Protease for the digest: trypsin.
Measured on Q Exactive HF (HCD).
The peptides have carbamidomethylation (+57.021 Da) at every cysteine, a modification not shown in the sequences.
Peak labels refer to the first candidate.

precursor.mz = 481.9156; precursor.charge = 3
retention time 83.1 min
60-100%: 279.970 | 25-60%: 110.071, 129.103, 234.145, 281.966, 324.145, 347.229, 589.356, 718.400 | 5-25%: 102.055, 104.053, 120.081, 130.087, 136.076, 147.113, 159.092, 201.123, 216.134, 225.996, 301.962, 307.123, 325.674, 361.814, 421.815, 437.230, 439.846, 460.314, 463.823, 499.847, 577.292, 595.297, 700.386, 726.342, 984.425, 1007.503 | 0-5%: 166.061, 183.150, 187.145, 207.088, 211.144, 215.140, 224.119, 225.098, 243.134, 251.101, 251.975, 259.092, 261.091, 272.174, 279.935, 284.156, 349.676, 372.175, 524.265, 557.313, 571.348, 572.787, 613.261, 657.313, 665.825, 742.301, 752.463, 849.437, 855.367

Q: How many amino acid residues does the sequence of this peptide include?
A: The peptide has 12 residues.

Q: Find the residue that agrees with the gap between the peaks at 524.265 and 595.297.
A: Taking the difference yields 71.032, in agreement with alanine (A), residue mass 71.037.

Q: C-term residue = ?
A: Lysine (K).

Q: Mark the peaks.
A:
- 147.113: y1
- 234.145: y2
- 347.229: y3
- 460.314: y4
- 589.356: y5
- 718.400: y6
- 849.437: y7
- 1007.503: y9
- 572.787: y10 2+
- 665.825: y11 2+
- 437.230: b3
- 524.265: b4
- 595.297: b5
- 726.342: b6
- 984.425: b8
- 129.103: y1-H2O
- 130.087: y1-NH3
- 216.134: y2-H2O
- 571.348: y5-H2O
- 700.386: y6-H2O
- 657.313: y11-NH3 2+
- 577.292: b5-H2O
- 272.174: a2
- 201.123: int. LS
- 207.088: int. HS-H2O
- 215.140: int. EL-CO
- 225.098: int. HS
- 243.134: int. EL
- 259.092: int. EE
- 261.091: int. ME
- 324.145: int. WH
- 372.175: int. EEL
- 102.055: immonium E
- 104.053: immonium M
- 110.071: immonium H
- 159.092: immonium W

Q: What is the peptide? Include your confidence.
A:
1. IWHSAMEELLSK	confident, 99%

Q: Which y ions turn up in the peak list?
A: y1, y2, y3, y4, y5, y6, y7, y9, y10 and y11.

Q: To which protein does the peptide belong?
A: Pectin acetylesterase 3 (PAE3, O80731), residues 173 to 184; number of other genes with the same peptide: 2.

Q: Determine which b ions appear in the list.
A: b3, b4, b5, b6 and b8.